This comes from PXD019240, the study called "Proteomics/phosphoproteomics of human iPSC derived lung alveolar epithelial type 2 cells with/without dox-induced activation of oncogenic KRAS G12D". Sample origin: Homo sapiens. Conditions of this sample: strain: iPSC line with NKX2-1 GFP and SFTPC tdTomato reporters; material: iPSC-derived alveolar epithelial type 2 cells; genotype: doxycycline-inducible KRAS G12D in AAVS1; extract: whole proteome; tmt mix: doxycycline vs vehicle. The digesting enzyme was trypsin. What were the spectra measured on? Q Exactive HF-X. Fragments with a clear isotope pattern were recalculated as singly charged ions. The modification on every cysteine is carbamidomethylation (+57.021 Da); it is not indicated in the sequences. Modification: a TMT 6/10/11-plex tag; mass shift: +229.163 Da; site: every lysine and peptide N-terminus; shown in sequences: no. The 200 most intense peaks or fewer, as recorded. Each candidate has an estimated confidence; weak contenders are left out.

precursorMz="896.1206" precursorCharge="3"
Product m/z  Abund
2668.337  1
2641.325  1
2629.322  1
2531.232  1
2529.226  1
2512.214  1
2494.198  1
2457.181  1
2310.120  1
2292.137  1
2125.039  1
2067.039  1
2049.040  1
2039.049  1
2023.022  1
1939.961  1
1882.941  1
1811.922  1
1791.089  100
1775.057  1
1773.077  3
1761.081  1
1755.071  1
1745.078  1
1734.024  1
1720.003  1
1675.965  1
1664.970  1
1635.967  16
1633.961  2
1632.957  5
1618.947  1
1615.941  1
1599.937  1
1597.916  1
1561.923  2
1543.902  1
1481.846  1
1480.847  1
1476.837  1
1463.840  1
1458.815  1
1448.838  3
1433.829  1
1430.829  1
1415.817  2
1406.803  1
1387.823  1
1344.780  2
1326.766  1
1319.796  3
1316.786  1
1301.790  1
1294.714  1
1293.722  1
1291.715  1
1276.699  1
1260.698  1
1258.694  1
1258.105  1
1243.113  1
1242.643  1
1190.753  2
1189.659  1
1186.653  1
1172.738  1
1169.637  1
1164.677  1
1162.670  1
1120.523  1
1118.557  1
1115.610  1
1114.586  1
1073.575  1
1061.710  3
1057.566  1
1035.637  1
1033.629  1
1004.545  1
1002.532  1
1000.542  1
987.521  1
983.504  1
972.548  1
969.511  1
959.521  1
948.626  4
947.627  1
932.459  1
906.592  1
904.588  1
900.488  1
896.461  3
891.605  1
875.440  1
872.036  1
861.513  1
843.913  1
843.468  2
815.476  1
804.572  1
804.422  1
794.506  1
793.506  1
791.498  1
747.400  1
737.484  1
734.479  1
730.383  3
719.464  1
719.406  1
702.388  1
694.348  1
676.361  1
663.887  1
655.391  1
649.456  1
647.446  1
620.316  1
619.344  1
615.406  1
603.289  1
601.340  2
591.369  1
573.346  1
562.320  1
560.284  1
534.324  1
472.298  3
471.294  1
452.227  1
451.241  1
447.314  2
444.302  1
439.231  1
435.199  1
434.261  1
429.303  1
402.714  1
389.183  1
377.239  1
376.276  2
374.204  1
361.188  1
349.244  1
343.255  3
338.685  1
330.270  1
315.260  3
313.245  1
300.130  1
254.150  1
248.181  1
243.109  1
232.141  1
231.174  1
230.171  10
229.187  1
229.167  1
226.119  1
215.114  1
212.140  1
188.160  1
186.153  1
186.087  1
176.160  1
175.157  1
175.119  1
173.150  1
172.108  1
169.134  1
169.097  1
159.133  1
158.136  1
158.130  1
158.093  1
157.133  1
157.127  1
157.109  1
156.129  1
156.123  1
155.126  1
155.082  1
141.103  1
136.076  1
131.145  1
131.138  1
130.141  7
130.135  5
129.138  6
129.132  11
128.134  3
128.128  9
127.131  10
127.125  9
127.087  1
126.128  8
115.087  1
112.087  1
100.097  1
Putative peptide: FGQGGAGPVGGQGPR[Methyl]GMGPGTPAGYGR - 0.25 or GRGPPSSSDSEPEAELEREAK - 0.05
More than one sequence is compatible with the scan.
Observed mass: 2685.340 Da
Assignments (top candidate): 112.087: imm. R-NH3 | 126.128: reporter | 127.125: reporter | 127.131: reporter | 128.128: reporter | 128.134: reporter | 129.132: reporter | 129.138: reporter | 130.135: reporter | 130.141: reporter | 131.138: reporter | 131.145: reporter | 136.076: imm. Y | 157.109: y1-H2O | 158.093: y1-NH3 | 175.119: y1 | 215.114: y2-NH3 | 230.171: cleaved tag | 231.174: cleaved tag 13C | 232.141: y2 | 349.244: a1 | 361.188: y7++ | 377.239: b1 | 434.261: b2 | 435.199: y4-NH3 | 452.227: y4 | 534.324: a3 | 562.320: b3 | 601.340: b4-H2O | 603.289: y6-NH3 | 619.344: b4 | 620.316: y6 | 676.361: b5 | 694.348: y14++ | 719.406: a6 | 730.383: b6-NH3 | 747.400: b6 | 804.422: b7 | 843.913: y18++ | 875.440: y9 | 932.459: y10 | 972.548: a9 | 983.504: b20++ | 1000.542: b9 | 1057.566: b10 | 1114.586: b11 | 1118.557: y25-NH3++ | 1120.523: y12 | 1242.643: b12 | 1811.922: b18 | 1882.941: y20 | 1939.961: y21 | 2039.049: a21 | 2049.040: b21-H2O | 2067.039: b21 | 2125.039: y24 | 2292.137: b24 | 2310.120: y26 | 2494.198: b26-H2O | 2512.214: b26